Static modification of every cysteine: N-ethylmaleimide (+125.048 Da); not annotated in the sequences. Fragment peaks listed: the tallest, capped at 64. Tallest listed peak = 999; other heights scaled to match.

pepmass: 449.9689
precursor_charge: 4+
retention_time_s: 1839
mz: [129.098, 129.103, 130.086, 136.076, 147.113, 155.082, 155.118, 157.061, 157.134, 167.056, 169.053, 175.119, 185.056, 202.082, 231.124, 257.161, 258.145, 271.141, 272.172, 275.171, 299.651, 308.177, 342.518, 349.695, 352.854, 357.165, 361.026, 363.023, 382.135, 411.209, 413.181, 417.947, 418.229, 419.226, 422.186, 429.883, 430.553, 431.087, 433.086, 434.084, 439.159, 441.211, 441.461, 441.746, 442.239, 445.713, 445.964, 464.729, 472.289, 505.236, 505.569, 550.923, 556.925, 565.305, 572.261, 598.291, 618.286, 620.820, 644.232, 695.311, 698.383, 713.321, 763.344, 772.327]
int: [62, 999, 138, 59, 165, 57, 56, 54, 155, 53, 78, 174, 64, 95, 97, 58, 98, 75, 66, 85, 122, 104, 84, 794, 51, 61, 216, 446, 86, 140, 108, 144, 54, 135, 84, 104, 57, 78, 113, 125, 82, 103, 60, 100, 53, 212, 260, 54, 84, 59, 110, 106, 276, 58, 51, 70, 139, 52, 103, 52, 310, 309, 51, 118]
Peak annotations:
  147.113 y1
  275.171 y2
  271.141 y4^2
  598.291 y5
  299.651 y5^2
  713.321 y6
  357.165 y6^2
  342.518 y9^3
  429.883 y11^3
  556.925 y14^3
  417.947 y14^4
  772.327 b6
  550.923 b14^3
  129.103 y1-H2O
  130.086 y1-NH3
  257.161 y2-H2O
  258.145 y2-NH3
  695.311 y6-H2O
  445.713 parent-NH3^4
  382.135 int(HED)
  439.159 int(N[+0.9840]GHE)
  445.964 parent-NH3^4+i
Putative IDs:
#1 KHEDFDKAIN[+0.9840]GHEQK (99%)
Chemical formula: C77H117N23O27
Bond coverage: 8 of 14
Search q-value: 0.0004
Protein: Spectrin alpha chain (alpha-Spec, P13395)
Location: 1434-1448
Observed mass: 1795.846 Da

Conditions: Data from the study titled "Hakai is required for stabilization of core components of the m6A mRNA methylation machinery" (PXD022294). The analysed material came from Drosophila melanogaster. Sample details: strain: S2R+; material: cells; genotype: control knockdown (lacZ dsRNA). Protease for the digest: trypsin. The mass spectrometer used was Q Exactive Plus, with HCD as the fragmentation method.